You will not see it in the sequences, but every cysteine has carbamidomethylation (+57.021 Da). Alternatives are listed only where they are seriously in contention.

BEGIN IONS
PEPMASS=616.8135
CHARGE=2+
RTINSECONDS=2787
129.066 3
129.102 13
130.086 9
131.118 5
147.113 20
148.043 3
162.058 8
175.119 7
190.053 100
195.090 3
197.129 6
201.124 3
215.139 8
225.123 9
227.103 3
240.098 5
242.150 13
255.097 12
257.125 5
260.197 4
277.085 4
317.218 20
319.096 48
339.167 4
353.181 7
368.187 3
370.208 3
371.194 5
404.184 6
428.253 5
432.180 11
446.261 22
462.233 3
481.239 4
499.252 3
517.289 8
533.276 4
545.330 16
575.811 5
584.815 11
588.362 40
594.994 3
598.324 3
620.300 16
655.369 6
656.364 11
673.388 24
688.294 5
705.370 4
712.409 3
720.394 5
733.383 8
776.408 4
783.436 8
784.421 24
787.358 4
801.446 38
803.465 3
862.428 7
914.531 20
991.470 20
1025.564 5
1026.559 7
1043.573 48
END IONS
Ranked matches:
1. (+42.01)-M(+15.99)ELQQVEGLK [firm, 99%]
PTMs: acetylation on the N-terminus and oxidation on M1; Precursor error: +0.5 ppm; Intensity explained: 72%; Cleavages seen: 9 of 9; From protein: RUN and FYVE domain-containing protein 1 (RUFY1, Q96T51); Location: 577-586; Stretches of unproven order: none
Fragment matches: 147.113: y1 | 260.197: y2 | 317.218: y3 | 446.261: y4 | 545.330: y5 | 673.388: y6 | 801.446: y7 | 914.531: y8 | 1043.573: y9 | 190.053: b1 | 319.096: b2 | 432.180: b3 | 688.294: b5 | 787.358: b6 | 129.102: y1-H2O | 130.086: y1-NH3 | 428.253: y4-H2O | 656.364: y6-NH3 | 783.436: y7-H2O | 784.421: y7-NH3 | 1025.564: y9-H2O | 255.097: b2-CH4SO | 162.058: a1 | 404.184: a3 | 584.815: precursor-CH4SO++ | 242.150: internal-LQ | 257.125: internal-QQ | 353.181: internal-ELQ-H2O | 370.208: internal-LQQ | 371.194: internal-ELQ | 499.252: internal-ELQQ | 1026.559: y9-H2O 13C

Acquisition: Organism: Homo sapiens. The peptides come from proteins digested with trypsin. Peptide fragmentation: HCD.